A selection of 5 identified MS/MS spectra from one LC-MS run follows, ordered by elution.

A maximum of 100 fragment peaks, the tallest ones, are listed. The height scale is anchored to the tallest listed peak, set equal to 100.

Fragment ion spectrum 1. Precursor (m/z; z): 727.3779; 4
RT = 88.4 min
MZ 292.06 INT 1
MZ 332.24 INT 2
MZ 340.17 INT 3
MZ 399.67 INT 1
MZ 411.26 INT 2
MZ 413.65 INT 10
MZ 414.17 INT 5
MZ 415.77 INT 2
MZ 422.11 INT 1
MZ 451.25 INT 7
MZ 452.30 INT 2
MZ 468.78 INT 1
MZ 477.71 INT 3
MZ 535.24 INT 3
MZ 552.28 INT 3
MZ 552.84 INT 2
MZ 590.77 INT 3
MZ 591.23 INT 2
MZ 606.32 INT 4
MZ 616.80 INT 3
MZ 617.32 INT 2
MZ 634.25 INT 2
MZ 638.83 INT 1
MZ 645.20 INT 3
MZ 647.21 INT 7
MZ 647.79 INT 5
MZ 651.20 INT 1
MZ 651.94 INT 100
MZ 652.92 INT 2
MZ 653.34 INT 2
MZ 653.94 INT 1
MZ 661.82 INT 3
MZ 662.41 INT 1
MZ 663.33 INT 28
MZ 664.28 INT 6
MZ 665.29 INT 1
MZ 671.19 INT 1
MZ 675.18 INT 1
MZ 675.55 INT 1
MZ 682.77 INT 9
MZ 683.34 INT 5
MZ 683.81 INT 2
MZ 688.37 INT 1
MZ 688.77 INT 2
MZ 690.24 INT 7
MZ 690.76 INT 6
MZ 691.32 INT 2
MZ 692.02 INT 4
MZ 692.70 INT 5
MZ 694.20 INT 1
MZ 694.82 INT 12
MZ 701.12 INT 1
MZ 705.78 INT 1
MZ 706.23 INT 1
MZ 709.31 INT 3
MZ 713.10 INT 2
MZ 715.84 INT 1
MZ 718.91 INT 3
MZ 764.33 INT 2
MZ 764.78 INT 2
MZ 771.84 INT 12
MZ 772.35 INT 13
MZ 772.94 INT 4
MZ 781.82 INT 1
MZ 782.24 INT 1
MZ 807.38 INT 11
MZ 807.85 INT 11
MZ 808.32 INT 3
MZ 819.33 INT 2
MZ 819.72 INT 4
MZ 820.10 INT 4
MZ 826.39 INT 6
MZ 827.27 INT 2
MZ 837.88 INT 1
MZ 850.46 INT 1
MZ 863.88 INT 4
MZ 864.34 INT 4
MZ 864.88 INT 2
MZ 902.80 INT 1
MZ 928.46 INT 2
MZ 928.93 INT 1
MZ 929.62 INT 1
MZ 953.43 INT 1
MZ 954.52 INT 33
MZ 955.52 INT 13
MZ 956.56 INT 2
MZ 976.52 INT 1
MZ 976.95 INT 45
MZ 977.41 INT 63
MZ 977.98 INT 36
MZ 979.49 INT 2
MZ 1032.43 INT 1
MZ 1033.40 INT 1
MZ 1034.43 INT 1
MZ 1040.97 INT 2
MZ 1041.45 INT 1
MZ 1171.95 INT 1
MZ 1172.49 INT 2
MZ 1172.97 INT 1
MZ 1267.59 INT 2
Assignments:
451.25: y1 +K(tmtpro)
552.28: y6(2+)
616.80: y7(2+) +E
772.35: y9(2+) +YF
807.85: y10(2+) +A
863.88: y11(2+) +I
977.41: y13(2+) +PE
651.94: y13(3+)
1040.97: y14(2+) +Q
694.82: y14(3+)
535.24: b2 +(tmtpro)-TE
606.32: b3 +A
663.33: b4 +G
826.39: b5 +Y
413.65: b5(2+)
954.52: b6 +Q
682.77: b10(2+)
764.33: b11(2+) +Y
452.30: y1 isotope
664.28: b4 isotope
827.27: b5 isotope
955.52: b6 isotope
First choice: (tmtpro)-TEAGYQPEIAYFEC(cam)LHELK(tmtpro)
Probability correct: 0.99
Modifications: a TMTpro tag on the N-terminus, carbamidomethylation on C14 and a TMTpro tag on K19; Intensity explained: 56%; Order not shown by the fragments: T1-E2, P7-E8, C14-L18

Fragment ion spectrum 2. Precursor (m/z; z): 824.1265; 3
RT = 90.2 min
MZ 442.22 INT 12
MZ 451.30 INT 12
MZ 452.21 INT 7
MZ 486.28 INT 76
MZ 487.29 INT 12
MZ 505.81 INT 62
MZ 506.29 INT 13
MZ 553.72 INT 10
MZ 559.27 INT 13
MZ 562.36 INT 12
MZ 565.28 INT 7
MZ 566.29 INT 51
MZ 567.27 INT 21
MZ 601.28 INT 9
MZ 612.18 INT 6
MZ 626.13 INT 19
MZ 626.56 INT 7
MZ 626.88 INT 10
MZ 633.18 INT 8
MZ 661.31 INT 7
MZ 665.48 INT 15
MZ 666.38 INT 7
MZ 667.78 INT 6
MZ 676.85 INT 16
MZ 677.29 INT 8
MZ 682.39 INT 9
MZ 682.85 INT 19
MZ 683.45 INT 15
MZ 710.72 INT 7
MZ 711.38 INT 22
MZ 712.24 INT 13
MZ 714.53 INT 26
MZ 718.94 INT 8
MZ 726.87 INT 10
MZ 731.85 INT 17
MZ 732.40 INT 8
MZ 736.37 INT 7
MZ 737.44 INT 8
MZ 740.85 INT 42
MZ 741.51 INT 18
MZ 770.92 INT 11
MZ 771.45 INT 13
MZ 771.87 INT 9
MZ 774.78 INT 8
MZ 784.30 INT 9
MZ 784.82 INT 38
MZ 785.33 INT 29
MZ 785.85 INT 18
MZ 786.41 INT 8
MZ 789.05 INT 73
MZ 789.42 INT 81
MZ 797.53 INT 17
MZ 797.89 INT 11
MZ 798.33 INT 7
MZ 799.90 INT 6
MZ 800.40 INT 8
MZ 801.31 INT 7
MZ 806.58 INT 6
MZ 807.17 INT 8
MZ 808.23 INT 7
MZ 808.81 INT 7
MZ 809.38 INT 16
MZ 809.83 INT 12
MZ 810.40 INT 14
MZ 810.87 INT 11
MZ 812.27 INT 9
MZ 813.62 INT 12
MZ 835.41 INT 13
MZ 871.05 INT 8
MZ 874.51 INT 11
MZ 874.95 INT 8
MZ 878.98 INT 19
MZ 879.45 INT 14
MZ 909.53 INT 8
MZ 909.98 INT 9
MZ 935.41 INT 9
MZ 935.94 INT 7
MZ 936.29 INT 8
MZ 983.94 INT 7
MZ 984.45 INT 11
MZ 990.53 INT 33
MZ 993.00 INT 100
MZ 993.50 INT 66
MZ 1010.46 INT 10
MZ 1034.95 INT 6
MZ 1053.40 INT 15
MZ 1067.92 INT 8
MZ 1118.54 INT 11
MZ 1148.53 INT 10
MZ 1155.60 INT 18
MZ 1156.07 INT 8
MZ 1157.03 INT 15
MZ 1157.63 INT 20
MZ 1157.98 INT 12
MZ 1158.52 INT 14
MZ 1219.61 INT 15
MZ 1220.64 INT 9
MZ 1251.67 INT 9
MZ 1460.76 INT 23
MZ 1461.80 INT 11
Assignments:
486.28: y4
601.28: y5 +D
714.53: y6 +L
990.53: y8 +YI
1118.54: y9 +Q
1219.61: y10 +T
1460.76: y12 +IQ
1010.46: b6
505.81: b6(2+)
562.36: b7(2+) +I
1251.67: b8 +Q
626.56: b8(2+)
676.85: b9(2+) +T
740.85: b10(2+) +Q
878.98: b12(2+) +YI
935.41: b13(2+) +L
993.00: b14(2+) +D
1148.53: b17(2+) +TPL
487.29: y4 isotope
1220.64: y10 isotope
1461.80: y12 isotope
First choice: (tmtpro)-RFSLSDIQTQYILDTPLR
Probability correct: 0.99
Modifications: a TMTpro tag on the N-terminus; Intensity explained: 32%; Order not shown by the fragments: R1-D6, Y11-I12, T15-L17

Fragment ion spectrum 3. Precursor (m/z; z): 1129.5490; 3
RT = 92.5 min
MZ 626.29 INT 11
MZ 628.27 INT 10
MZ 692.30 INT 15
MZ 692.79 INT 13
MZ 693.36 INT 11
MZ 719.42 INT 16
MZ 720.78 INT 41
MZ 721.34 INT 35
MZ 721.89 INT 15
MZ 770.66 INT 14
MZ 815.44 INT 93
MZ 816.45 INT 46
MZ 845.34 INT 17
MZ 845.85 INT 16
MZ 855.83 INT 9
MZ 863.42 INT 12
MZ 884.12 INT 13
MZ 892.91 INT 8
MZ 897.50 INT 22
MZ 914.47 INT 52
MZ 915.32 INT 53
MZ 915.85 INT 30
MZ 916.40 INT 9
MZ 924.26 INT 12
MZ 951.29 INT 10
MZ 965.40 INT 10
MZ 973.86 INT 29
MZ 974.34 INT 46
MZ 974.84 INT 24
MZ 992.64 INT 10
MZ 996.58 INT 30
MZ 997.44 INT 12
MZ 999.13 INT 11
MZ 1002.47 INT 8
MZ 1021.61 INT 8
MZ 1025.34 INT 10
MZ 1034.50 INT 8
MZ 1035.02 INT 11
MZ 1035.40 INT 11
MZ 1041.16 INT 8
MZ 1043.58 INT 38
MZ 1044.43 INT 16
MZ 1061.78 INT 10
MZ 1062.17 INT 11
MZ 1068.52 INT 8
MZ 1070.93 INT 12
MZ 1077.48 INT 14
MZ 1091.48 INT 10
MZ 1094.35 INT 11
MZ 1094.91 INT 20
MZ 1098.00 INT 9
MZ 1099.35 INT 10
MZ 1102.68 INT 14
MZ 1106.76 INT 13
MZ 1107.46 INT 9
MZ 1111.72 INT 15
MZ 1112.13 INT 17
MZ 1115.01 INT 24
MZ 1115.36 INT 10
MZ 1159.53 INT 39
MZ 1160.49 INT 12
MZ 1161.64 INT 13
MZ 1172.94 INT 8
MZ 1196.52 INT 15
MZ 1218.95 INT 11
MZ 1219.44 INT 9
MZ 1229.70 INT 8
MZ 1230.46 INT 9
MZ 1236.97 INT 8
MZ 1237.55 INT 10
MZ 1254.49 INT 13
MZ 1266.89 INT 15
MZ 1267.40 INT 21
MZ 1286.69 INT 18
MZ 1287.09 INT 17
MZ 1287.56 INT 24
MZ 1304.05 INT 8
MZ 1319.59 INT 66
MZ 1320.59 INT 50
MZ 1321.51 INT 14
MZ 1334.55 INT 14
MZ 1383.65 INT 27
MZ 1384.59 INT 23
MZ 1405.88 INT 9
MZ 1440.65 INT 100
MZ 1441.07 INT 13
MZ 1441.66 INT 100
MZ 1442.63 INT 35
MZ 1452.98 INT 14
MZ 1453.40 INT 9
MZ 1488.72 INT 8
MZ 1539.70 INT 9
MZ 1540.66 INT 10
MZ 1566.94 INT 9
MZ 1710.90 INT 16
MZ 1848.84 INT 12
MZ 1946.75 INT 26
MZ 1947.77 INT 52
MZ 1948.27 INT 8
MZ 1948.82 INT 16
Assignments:
815.44: y7
914.47: y8 +V
1043.58: y9 +E
1229.70: y10 +W
1383.65: y12 +PG
692.30: y12(2+)
1440.65: y13 +G
720.78: y13(2+)
1539.70: y14 +V
770.66: y14(2+)
892.91: y17(2+) +SSA
1034.50: y20(2+) +PAD
1115.01: y21(2+) +C(cam)
1196.52: y22(2+) +Y
897.50: b6
996.58: b7 +V
1159.53: b8 +Y
1319.59: b9 +C(cam)
974.34: b16(2+)
1002.47: b17(2+) +G
1287.09: b22(2+)
915.32: b15-18(2+)
816.45: y7 isotope
997.44: b7 isotope
1044.43: y9 isotope
1160.49: b8 isotope
1320.59: b9 isotope
1384.59: y12 isotope
1540.66: y14 isotope
First choice: (tmtpro)-GAPYGFVYC(cam)PADSSAVGPGWEVPVEEVSR
Probability correct: 0.99
Modifications: a TMTpro tag on the N-terminus and carbamidomethylation on C9; Intensity explained: 45%; Order not shown by the fragments: G1-F6, P10-D12, S13-A15, P18-G19, P23-R29

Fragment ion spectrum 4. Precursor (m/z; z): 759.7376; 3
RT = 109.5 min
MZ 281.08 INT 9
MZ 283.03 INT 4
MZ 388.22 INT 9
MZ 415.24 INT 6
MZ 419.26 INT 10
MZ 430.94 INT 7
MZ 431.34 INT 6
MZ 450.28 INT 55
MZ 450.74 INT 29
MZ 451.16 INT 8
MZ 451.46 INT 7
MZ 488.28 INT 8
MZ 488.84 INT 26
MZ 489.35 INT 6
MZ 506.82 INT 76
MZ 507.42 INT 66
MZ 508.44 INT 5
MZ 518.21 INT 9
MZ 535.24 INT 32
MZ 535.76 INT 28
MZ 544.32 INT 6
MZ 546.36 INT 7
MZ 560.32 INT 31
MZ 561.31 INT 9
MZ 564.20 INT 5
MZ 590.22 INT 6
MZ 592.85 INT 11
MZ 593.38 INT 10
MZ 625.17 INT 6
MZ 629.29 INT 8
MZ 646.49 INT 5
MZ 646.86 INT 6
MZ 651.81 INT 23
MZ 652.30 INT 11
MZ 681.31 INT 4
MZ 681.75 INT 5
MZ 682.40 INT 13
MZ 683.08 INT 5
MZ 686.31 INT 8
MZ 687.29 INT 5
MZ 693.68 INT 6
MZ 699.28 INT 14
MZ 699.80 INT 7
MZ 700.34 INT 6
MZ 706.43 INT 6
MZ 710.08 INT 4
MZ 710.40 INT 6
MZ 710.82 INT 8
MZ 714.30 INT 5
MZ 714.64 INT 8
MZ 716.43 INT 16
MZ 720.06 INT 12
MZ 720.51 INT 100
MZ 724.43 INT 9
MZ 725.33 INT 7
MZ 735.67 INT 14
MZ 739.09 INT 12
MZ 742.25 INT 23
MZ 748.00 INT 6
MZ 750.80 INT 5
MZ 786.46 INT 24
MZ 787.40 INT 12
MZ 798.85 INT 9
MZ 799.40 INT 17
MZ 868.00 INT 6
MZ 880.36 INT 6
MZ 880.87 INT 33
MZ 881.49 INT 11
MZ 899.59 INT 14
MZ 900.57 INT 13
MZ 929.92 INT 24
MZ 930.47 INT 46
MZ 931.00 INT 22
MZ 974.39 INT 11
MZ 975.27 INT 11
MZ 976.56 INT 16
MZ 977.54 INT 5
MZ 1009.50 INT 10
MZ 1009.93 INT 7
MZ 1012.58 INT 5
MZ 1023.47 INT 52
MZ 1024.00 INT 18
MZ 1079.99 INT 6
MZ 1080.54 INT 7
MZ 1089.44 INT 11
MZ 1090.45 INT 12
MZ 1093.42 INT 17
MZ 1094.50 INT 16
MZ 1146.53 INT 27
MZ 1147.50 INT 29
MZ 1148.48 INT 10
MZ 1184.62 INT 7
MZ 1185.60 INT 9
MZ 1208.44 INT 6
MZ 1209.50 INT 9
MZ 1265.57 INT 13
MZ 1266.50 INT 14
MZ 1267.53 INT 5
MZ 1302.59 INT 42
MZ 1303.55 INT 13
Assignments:
518.21: y4
681.31: y5 +Y
1093.42: y9
1208.44: y10 +D
1265.57: y11 +G
560.32: b3 +(tmtpro)-AAL
786.46: b5 +PE
899.59: b6 +L
450.28: b6(2+)
1012.58: b7 +L
506.82: b7(2+)
535.24: b8(2+) +G
1184.62: b9 +D
592.85: b9(2+)
799.40: b13(2+)
880.87: b14(2+) +Y
930.47: b15(2+) +V
1023.47: b16(2+) +W
881.49: b6-18
419.26: y3 or a2
561.31: b3 isotope
787.40: b5 isotope
First choice: (tmtpro)-AALPELLGDPEDAYVWIT
Probability correct: 0.90
Modifications: a TMTpro tag on the N-terminus; Intensity explained: 33%; Order not shown by the fragments: A1-L3, P4-E5, P10-A13, I17-T18

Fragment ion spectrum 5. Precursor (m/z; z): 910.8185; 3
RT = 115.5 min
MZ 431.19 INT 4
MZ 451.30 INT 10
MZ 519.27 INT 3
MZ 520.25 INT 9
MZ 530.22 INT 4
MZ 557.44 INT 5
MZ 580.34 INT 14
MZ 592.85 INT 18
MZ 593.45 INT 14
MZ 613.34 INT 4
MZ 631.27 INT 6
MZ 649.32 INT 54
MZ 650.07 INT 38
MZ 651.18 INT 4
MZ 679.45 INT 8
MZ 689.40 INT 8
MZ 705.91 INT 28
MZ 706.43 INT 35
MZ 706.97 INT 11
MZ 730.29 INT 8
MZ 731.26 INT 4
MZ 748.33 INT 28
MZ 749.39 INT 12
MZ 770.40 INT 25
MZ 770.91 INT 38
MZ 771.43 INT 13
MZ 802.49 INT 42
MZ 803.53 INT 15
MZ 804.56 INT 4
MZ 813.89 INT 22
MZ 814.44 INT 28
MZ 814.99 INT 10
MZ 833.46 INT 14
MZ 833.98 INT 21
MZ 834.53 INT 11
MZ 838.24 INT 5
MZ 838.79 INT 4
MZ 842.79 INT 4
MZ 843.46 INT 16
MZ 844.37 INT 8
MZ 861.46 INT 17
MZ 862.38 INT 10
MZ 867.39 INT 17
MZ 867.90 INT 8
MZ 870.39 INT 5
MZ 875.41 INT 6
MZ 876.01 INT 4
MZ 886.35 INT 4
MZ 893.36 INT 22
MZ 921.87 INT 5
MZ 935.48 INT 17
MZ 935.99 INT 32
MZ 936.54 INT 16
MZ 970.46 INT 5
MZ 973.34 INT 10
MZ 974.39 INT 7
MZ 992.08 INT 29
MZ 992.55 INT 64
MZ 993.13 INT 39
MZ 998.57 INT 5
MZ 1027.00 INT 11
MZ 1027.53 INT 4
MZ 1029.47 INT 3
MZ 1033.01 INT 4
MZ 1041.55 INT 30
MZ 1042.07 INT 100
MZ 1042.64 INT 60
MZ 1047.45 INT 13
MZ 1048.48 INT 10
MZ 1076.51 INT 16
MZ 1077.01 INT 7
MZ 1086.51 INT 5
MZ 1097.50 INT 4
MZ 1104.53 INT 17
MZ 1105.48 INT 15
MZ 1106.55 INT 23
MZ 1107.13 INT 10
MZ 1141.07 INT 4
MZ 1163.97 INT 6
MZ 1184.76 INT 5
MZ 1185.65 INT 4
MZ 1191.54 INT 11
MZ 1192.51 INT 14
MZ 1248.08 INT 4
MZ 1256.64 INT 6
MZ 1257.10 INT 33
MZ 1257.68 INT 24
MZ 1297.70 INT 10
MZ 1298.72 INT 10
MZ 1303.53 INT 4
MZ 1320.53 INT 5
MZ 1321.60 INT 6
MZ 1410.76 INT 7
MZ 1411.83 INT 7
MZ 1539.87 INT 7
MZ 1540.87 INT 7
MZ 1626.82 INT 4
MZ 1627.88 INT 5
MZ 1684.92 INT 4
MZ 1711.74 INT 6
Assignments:
520.25: y5
649.32: y6 +E
748.33: y7 +V
861.46: y8 +L
1047.45: y9 +W
1104.53: y10 +G
1191.54: y11 +S
1320.53: y12 +E
689.40: b4
802.49: b5 +L
998.57: b7 +PV
1184.76: b9 +DA
592.85: b9(2+)
1297.70: b10 +L
1410.76: b11 +L
706.43: b11(2+)
1539.87: b12 +E
770.91: b12(2+)
1626.82: b13 +S
814.44: b13(2+)
935.99: b15(2+) +GW
992.55: b16(2+) +L
1042.07: b17(2+) +V
1106.55: b18(2+) +E
1192.51: b20(2+) +DG
1257.10: b21(2+) +E
631.27: y6-18
730.29: y7-18
843.46: y8-18
1029.47: y9-18
1086.51: y10-18
833.46: b14-18(2+)
731.26: y7-18 isotope
749.39: y7 isotope
803.53: b5 isotope
844.37: y8-18 isotope
862.38: y8 isotope
1048.48: y9 isotope
1105.48: y10 isotope
1185.65: b9 isotope
1298.72: b10 isotope
1411.83: b11 isotope
1540.87: b12 isotope
1627.88: b13 isotope
First choice: (tmtpro)-VADVLPVDALLESGWLVEDGESL
Probability correct: 0.90
Modifications: a TMTpro tag on the N-terminus; Intensity explained: 54%; Order not shown by the fragments: V1-V4, P6-V7, D8-A9, D19-G20, S22-L23

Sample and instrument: Organism(s): Streptomyces formicae. Biomass from SFM agar (5 days, cellophane) lysed in SDS, chloroform/methanol precipitation, trypsin digestion in SDC, TMT16plex labelling, pooled, high-pH reversed-phase fractionation, LC-MS/MS on Orbitrap Eclipse. The sample: material: whole-cell biomass; medium: SFM agar; time: 5 days growth. Digestion of the proteins employed trypsin. Fragmentation: CID; instrument: Orbitrap Eclipse. The fragment scans are low resolution (about ±0.5 m/z).